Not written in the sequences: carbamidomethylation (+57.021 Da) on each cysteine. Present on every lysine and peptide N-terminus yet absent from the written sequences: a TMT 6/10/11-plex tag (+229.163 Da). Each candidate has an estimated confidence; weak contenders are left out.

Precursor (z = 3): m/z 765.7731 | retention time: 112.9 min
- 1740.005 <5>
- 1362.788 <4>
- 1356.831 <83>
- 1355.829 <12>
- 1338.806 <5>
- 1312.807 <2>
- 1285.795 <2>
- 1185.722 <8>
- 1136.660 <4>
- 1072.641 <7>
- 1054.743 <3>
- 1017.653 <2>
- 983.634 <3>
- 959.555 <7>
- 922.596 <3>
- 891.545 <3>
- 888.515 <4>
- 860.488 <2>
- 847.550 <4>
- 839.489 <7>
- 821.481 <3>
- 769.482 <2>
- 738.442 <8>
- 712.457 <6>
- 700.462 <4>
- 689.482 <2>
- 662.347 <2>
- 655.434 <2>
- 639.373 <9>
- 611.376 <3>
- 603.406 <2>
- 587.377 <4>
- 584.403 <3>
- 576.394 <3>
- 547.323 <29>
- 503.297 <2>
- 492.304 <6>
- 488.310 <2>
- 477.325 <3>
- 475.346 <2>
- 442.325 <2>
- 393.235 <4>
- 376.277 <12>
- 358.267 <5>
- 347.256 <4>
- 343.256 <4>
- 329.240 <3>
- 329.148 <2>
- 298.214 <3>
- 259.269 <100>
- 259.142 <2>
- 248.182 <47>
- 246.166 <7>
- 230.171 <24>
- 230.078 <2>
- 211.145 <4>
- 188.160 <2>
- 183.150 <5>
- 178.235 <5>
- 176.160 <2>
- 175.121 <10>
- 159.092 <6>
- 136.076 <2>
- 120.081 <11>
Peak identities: 376.277 -> y1+ +K; 475.346 -> y2+ +V; 603.406 -> y4+ +GA; 343.256 -> b1+ +I; 584.403 -> b4+ +GAI; 655.434 -> b5+ +A; 712.457 -> b6+ +G; 922.596 -> b8+ +PL; 358.267 -> y1-H2O+; 120.081 -> immonium F; 230.171 -> whole tag
Call: IGAIAGPLFEAFM[Oxidation]EGAVK, 90%
Chemical formula: C101[13C]8H173N21[15N]2O28S
Theoretical neutral mass: 2294.2750 Da
Intensity explained: 14%
Bond coverage: 8 of 17
Protein match: Acetyl-coenzyme A synthetase (acsA, P39062)
Residues: 122-139
Organism: Bacillus subtilis
Residues whose order the peaks leave open: G2-I4, P7-L8, F9-E14, G15-A16

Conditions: Species: Bacillus subtilis PY79. Sample details: strain: PY79; material: mature spores; extract: high pH reversed-phase peptide fraction; fraction: 8. The digest was prepared with trypsin. The mass spectrometer used for acquisition was Orbitrap Fusion.